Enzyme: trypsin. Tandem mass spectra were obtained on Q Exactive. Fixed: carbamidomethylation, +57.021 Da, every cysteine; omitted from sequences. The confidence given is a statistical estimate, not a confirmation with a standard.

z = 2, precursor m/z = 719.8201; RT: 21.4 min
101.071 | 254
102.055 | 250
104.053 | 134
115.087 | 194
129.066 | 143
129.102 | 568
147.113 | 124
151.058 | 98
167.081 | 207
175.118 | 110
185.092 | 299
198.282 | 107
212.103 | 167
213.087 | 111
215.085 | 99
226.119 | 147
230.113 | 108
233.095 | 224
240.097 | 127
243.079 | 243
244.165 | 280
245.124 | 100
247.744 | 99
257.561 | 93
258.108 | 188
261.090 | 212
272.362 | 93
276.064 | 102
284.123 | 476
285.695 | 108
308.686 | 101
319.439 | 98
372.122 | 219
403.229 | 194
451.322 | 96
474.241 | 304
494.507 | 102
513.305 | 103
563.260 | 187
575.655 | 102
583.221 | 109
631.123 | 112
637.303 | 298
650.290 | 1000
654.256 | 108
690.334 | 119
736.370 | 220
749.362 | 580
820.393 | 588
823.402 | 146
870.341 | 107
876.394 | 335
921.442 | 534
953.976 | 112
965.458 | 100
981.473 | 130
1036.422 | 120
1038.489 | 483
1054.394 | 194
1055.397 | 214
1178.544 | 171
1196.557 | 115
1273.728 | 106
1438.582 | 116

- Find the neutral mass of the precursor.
  Result 1437.626 Da; calc: (m/z − 1.00728) × 2.

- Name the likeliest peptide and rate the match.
  EMEQTAVSCGQAK (prob. 0.99)

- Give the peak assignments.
  650.29 -> y6, 820.39 -> y8, 749.36 -> y7, 129.10 -> y1-H2O, 921.44 -> y9, 101.07 -> imm(Q), 102.06 -> a1, 243.08 -> b2-H2O, 233.10 -> a2, 372.12 -> b3-H2O, 261.09 -> b2, 403.23 -> y4, 563.26 -> y5, 1178.54 -> y11, 104.05 -> imm(M), 147.11 -> y1